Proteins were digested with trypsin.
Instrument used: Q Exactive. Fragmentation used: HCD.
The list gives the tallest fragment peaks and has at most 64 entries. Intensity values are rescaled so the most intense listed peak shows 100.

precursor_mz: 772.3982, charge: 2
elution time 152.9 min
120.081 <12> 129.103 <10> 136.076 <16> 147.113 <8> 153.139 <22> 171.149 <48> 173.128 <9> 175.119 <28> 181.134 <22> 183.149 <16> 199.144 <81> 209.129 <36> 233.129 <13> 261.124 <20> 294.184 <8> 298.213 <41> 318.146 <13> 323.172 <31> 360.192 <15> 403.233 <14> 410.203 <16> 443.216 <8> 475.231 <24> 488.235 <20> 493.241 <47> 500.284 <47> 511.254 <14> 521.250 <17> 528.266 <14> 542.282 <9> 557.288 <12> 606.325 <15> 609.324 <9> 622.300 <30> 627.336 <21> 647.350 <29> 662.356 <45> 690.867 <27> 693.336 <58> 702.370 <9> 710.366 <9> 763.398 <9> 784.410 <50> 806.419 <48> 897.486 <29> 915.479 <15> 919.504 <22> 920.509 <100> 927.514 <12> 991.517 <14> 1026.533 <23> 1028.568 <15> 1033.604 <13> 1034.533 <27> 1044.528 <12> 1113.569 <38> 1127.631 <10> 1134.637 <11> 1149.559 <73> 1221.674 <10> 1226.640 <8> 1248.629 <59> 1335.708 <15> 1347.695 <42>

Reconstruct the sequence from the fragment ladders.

The neutral mass is 1542.782 Da for the 2+ precursor at m/z 772.3982.

y series read C-terminus first; origin at water plus a proton (19.018):
y1 175.119: +156.101 = R
y3 403.233: +228.114 = a mass that would fit D + L/I, or E + V
y4 500.284: +97.051 = P
y5 647.350: +147.066 = F
y6 784.410: +137.060 = H
y7 897.486: +113.076 = L/I
y8 1026.533: +129.047 = E
y9 1113.569: +87.036 = S
y10 1226.640: +113.071 = L/I
How far from the last y ion to MH+? 317.15 = a gap, left open

b series, read from the N-terminus, starting from a proton (1.007):
b? 318.146: +317.139 = a mass that would fit M + W
b? 1044.528: +726.382 = a gap, left open

So far the sequence reads [317.139]LSELHFP[228.114]R, with masses in place of the unread parts. L = Leu or Ile.

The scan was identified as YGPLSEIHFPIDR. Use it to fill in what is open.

Gap 317.139 -> YGP (317.138)
Gap 228.114 -> ID (228.111)
Calculated mass 1542.783 Da; observed 1542.782 Da.

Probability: 0.99
Ions assigned: 120.081 -> Imm-F, 136.076 -> Imm-Y, 175.119 -> y1, 318.146 -> b3, 403.233 -> y3, 500.284 -> y4, 557.288 -> y9++, 647.350 -> y5, 662.356 -> y11++, 690.867 -> y12++, 763.398 -> parent-H2O++, 784.410 -> y6, 897.486 -> y7, 1026.533 -> y8, 1044.528 -> b9, 1113.569 -> y9, 1226.640 -> y10